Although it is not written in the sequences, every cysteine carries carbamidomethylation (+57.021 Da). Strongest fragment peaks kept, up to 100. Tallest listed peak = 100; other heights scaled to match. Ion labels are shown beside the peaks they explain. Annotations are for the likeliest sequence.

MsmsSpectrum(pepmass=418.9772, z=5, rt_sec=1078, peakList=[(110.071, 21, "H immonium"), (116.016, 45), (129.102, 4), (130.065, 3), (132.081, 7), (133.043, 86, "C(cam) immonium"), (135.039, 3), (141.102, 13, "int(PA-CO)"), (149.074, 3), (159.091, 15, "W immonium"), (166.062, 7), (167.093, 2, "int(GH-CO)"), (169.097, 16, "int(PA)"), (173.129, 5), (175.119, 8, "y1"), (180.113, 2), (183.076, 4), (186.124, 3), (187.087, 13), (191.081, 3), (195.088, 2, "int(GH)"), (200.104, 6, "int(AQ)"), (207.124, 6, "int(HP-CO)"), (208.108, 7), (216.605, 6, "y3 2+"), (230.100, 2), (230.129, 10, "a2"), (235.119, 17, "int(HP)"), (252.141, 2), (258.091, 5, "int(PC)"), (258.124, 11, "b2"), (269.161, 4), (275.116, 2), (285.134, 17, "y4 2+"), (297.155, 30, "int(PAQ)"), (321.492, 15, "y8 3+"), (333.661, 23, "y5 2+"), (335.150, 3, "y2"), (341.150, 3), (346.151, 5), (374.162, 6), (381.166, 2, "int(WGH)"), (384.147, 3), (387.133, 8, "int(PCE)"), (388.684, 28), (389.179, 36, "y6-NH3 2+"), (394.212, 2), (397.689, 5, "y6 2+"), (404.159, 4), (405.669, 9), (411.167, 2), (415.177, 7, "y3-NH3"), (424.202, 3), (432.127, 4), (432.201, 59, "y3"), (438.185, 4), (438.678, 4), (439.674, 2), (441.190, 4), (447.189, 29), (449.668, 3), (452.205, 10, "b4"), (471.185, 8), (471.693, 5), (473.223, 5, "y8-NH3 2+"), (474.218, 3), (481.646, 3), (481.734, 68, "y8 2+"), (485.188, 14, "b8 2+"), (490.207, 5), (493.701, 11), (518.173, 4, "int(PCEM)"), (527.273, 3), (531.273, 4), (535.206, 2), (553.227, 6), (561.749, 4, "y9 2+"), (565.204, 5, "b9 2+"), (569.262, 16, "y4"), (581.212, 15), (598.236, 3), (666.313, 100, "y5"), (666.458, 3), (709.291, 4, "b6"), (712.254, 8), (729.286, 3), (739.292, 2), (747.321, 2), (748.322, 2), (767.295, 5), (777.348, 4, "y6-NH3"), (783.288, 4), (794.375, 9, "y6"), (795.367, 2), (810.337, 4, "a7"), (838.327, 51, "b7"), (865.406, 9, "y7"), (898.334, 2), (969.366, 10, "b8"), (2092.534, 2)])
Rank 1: AWGHPCEMCPAQPHPCR
Assignment confidence: 0.99
PTMs: only the fixed ones
Calculated monoisotopic mass: 2089.8492 Da
Matched intensity: 69%
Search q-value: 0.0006
Taxon: Rattus norvegicus
Neutral mass: 2089.850 Da

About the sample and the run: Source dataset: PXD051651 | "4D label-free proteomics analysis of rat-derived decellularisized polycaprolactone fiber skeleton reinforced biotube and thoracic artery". Organism(s): Rattus norvegicus. The study profiles the proteins in two decellularized rat-derived scaffolds to judge their capacity to induce vascular regeneration as vascular grafts. It compares a decellularized polycaprolactone fiber skeleton reinforced biotube with decellularized thoracic artery using label-free proteomics. Sample conditions: material: decellularized polycaprolactone fiber reinforced biotube. Protein cleavage by trypsin. The measurements used Orbitrap Fusion as the mass spectrometer and HCD for fragmentation.